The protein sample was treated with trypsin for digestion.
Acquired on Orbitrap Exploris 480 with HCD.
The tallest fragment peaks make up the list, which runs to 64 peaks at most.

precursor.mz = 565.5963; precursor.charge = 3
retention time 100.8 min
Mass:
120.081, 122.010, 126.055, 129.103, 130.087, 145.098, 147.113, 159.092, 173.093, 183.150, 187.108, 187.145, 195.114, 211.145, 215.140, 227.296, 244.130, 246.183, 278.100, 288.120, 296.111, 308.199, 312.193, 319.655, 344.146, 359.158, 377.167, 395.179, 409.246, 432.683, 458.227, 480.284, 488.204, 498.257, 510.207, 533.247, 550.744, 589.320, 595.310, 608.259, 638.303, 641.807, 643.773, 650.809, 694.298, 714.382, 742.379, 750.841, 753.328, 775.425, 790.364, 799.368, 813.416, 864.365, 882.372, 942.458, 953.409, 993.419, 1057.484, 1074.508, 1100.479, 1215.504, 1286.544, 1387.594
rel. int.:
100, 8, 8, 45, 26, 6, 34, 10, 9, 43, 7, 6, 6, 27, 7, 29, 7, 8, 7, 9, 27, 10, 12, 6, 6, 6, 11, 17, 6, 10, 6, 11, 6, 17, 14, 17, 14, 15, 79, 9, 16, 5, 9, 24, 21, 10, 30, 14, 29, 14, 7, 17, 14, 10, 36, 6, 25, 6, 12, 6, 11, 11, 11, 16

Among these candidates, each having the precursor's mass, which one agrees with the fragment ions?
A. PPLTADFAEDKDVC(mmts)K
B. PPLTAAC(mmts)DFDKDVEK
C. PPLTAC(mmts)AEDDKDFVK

A = PPLTADFAEDKDVC(mmts)K.

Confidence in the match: 0.99
What each peak is:
imm F: 120.081
y1-H2O: 129.103
y1-NH3: 130.087
internal-TA-CO: 145.098
y1: 147.113
internal-TA: 173.093
internal-PL-CO: 183.150
internal-LT-CO: 187.145
b2: 195.114
internal-PL: 211.145
internal-LT: 215.140
internal-DK: 244.130
y2-H2O: 278.100
internal-TAD: 288.120
y2: 296.111
b3: 308.199
internal-PLT: 312.193
y5 2+: 319.655
internal-DKD: 359.158
y6 2+: 377.167
y3: 395.179
b4: 409.246
y7-H2O 2+: 432.683
internal-DKDV: 458.227
b5: 480.284
internal-EDKD: 488.204
internal-PLTAD: 498.257
y4: 510.207
y14 3+: 533.247
y9 2+: 550.744
b6: 595.310
y10 2+: 608.259
y5: 638.303
b12-H2O 2+: 641.807
y11 2+: 643.773
b12 2+: 650.809
y12 2+: 694.298
a7: 714.382
b7: 742.379
y13 2+: 750.841
y6: 753.328
y14-H2O 2+: 790.364
y14 2+: 799.368
b8: 813.416
y7-H2O: 864.365
y7: 882.372
b9: 942.458
y8: 953.409
b10: 1057.484
y9: 1100.479
y10: 1215.504
y11: 1286.544
y12: 1387.594